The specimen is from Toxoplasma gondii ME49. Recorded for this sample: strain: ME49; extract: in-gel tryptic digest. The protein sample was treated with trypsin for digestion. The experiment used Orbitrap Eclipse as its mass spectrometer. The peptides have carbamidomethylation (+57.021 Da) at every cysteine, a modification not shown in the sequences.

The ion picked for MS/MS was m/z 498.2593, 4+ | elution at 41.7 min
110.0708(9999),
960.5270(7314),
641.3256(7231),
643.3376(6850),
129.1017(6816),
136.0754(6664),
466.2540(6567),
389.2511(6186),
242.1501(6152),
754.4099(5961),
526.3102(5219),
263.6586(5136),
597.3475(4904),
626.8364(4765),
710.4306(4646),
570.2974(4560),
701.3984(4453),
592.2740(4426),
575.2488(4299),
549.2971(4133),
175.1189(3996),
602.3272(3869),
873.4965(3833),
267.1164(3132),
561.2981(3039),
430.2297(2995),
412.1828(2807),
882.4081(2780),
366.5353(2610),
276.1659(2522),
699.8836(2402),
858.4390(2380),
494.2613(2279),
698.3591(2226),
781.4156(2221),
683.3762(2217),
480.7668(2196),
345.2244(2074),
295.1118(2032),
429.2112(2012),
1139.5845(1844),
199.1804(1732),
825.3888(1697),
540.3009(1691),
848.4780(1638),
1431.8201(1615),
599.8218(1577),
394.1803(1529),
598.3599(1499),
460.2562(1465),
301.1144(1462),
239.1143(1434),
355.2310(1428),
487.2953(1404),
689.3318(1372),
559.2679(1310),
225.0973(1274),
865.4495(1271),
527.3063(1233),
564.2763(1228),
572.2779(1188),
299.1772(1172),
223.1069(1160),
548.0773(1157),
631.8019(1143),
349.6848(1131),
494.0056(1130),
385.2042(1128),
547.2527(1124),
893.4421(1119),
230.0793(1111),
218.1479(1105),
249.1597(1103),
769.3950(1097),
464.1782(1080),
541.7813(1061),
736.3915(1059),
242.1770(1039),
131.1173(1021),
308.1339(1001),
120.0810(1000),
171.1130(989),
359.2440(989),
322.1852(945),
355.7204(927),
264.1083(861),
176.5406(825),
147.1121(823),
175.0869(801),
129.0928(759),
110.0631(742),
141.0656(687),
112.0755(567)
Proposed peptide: KADNYISTHSYIAHLTR
Assignment confidence: 99%
Alternative assignments: none found
Formula: C88H136N26O27 | Cleavages seen: 13 of 16 | Protein match: Transmembrane protein (TGME49_205360, S8GDT3) | Location: 197-213 | Organism: Toxoplasma gondii
Assignments: {"110.0708": "imm. H", "136.0754": "imm. Y", "175.1189": "y1", "225.0973": "internal HS", "230.0793": "internal DN", "239.1143": "internal TH", "263.6586": "y4^2", "276.1659": "y2", "299.1772": "y5^2", "301.1144": "internal ADN", "322.1852": "internal IAH", "355.7204": "y6^2", "366.5353": "y9^3", "389.2511": "y3", "412.1828": "b4-NH3", "429.2112": "b4", "464.1782": "internal ADNY", "480.7668": "y8^2", "494.0056": "precursor-NH3^4", "494.2613": "precursor-NH3^4+i", "526.3102": "y4", "549.2971": "y9^2", "559.2679": "b10^2", "564.2763": "a5", "575.2488": "b5-NH3", "592.2740": "b5", "597.3475": "y5", "599.8218": "y10^2", "643.3376": "y11^2", "699.8836": "y12^2", "710.4306": "y6", "781.4156": "y13^2", "873.4965": "y7", "893.4421": "b8", "960.5270": "y8"}